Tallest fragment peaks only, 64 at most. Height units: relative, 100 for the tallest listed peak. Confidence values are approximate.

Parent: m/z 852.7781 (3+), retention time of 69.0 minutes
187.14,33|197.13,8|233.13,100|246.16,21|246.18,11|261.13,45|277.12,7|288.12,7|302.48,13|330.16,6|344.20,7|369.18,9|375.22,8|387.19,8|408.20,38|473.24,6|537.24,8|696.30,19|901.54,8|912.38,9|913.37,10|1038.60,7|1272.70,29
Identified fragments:
a2	233.13
b2	261.13
b3	408.20
y12	1272.70
y2	246.18
b4	537.24
y3	375.22
y9	901.54
b2-CH4SO	197.13
VGET internal	387.19
b3-CH4SO	344.20
y10	1038.60
GET internal	288.12
FE internal	277.12
Potential peptides:
1) M(ox)LFEVGETVVYPHHGAATIIEVK	90%
Mods: oxidation on M1
Molecular formula: C117H182N28O34S
Monoisotopic mass: 2555.3094 Da
Error: +1.2 ppm
Matched intensity: 69%
Bonds covered: 8 of 22
Measured neutral mass: 2555.312 Da
Residues the ladder does not order: M1-L2, V5-Y11, P12-H13, G15-I20, V22-K23

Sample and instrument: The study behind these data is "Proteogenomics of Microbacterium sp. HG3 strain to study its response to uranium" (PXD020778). The origin of the sample is Microbacterium sp. Sample details: strain: HG3. Peptides were generated by digestion with trypsin. The measurements were made on Q Exactive HF.